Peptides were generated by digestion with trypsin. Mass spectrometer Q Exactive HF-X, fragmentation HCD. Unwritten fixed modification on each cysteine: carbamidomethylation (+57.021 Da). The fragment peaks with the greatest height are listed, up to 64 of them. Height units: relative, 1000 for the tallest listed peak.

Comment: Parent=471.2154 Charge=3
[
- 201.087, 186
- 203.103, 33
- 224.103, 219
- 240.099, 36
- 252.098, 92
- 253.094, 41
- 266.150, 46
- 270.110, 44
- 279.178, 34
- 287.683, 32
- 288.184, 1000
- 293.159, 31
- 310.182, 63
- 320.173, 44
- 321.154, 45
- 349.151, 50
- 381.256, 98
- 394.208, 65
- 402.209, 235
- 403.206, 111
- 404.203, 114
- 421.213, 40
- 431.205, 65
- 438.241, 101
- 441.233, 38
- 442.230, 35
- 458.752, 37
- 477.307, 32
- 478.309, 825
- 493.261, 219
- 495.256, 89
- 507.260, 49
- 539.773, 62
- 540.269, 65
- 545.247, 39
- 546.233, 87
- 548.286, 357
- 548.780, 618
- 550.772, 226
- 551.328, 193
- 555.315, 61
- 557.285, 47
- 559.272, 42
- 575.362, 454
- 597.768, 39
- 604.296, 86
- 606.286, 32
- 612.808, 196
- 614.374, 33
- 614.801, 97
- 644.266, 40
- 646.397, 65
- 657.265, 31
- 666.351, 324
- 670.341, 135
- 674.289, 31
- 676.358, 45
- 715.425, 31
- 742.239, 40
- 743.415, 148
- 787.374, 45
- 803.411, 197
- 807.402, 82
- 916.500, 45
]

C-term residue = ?
R, arginine.

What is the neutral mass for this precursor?
1410.624 Da, i.e. (m/z − 1.00728) × 3.

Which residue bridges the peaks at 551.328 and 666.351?
Taking the difference yields 115.023, in agreement with aspartate (D), residue mass 115.027.

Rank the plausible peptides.
1. AEQS(ph)LHDLQER(+6) | firm

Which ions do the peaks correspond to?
{"b(2)": 201.087, "y(2)-NH3": 293.159, "y(2)": 310.182, "y(6)++": 402.209, "y(3)-NH3": 421.213, "y(3)": 438.241, "y(7)++": 458.752, "y(8)-H3PO4++": 493.261, "y(4)": 551.328, "y(9)-H3PO4++": 557.285, "y(9)-NH3++": 597.768, "y(9)++": 606.286, "y(5)": 666.351, "y(6)": 803.411, "y(7)": 916.500}

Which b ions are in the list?
b2.

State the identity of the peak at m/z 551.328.
The ion y(4) gives the peak at m/z 551.328; it corresponds to the last 4 residues (LQER), charge 1+.

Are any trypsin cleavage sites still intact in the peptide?
No, none.

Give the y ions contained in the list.
y2, y3, y4, y5, y6, y7 and y9.